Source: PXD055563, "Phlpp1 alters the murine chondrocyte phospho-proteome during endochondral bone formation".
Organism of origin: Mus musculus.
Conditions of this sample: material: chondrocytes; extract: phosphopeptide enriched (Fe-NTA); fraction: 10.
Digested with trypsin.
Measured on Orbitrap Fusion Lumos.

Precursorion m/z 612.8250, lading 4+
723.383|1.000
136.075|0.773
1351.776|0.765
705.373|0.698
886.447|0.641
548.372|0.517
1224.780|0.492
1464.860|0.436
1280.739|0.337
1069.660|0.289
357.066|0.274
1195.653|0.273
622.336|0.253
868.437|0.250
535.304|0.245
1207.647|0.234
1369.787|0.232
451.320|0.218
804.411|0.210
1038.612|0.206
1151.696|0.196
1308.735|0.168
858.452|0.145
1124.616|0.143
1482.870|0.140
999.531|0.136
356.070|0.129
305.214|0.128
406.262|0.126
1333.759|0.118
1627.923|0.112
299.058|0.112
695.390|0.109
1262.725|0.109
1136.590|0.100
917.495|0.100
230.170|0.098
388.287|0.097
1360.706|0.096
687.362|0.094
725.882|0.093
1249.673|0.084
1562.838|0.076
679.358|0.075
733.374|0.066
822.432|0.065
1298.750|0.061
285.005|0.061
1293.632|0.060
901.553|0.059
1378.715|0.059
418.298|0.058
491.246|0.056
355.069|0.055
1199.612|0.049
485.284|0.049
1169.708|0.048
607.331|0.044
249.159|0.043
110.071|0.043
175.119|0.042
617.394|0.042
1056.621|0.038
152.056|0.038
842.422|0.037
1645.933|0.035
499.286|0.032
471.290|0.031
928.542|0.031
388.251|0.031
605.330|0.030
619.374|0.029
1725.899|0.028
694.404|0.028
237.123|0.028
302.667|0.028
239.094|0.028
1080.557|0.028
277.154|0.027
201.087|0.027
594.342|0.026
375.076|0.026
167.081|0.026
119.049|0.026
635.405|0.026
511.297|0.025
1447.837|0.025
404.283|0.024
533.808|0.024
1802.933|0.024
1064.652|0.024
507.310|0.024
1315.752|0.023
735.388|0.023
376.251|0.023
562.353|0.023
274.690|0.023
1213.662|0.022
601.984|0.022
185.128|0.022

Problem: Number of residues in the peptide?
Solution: Peptide length = 15 residues.

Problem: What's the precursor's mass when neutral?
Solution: 2447.271 Da, obtained as 4 × (m/z − 1.00728).

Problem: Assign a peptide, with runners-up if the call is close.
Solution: (tmtpro)-TESTYLAEIHRQS(ph)PK(tmtpro) (firm, 99%)

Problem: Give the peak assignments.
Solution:
- imm. H, 110.071
- imm. Y, 136.075
- internal LA, 185.128
- internal AE, 201.087
- internal YL-CO, 249.159
- y_2++, 274.690
- internal YL, 277.154
- whole tag, 305.214
- b_1, 406.262
- y_1, 451.320
- a_2, 507.310
- b_2, 535.304
- y_2, 548.372
- a_3, 594.342
- y_3-H3PO4, 617.394
- b_3, 622.336
- a_4, 695.390
- b_4-H2O, 705.373
- b_4, 723.383
- b_12-H2O++, 858.452
- b_5-H2O, 868.437
- b_5, 886.447
- y_5-H3PO4, 901.553
- b_6, 999.531
- y_6-H3PO4, 1038.612
- y_6, 1136.590
- y_7-H3PO4, 1151.696
- b_8, 1199.612
- y_7, 1249.673
- y_8-H3PO4, 1280.739
- y_9-H3PO4, 1351.776
- y_8-H2O, 1360.706
- y_8, 1378.715
- y_10-H3PO4, 1464.860
- y_10, 1562.838
- y_11-H3PO4, 1627.923
- y_11, 1725.899
- b_13-H3PO4, 1802.933

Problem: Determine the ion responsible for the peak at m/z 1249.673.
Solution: The identity of the m/z 1249.673 peak is y_7: the last 7 residues (IHRQSPK), charge 1+.

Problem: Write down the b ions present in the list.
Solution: b1, b2, b3, b4, b5, b6 and b8.

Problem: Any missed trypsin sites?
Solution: Missed cleavages: 1; C-terminal to R11.

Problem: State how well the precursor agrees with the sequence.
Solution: From the calculated m/z, 612.8249, an error of +0.1 ppm follows.